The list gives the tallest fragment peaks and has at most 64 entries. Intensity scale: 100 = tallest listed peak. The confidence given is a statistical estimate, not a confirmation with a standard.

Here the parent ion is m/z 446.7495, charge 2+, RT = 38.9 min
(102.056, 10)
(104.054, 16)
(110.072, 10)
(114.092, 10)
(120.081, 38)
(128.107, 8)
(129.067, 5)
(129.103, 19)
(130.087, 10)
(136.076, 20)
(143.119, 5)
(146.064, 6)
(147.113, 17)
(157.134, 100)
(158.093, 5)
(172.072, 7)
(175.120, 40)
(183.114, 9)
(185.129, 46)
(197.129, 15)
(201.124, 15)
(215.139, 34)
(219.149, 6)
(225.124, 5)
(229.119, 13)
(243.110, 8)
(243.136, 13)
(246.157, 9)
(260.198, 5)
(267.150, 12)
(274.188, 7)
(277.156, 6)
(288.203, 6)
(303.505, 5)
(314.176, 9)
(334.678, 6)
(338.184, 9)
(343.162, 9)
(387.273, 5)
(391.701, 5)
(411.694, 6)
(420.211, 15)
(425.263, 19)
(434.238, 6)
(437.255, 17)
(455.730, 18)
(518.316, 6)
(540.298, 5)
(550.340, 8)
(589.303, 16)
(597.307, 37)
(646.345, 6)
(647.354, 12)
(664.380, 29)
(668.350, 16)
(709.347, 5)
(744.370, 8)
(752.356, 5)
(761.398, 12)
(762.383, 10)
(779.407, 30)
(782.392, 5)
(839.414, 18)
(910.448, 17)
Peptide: LDNLVYR
Conf.: confident
Not ruled out: -
PTMs: none
Elemental formula: C40H65N11O12
Calculated mass: 891.4814 Da
Precursor error: +3.4 ppm
Explained intensity: 25%
Peak assignments: 136.076 = immonium Y, 158.093 = y1-NH3, 175.120 = y1, 201.124 = a2, 229.119 = b2, 338.184 = y2, 343.162 = b3, 437.255 = y3, 550.340 = y4, 647.354 = y5-NH3, 664.380 = y5, 761.398 = y6-H2O, 762.383 = y6-NH3, 779.407 = y6

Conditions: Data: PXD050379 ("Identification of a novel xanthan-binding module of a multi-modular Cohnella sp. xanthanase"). organism=Cohnella sp. Recorded for this sample: strain: 56 VKM B-36720; genome: JAZDQE000000000; material: culture supernatant (secretome); extract: in-gel tryptic digest. Digest: trypsin. Peptides were fragmented with HCD and the spectra were recorded on Q Exactive HF.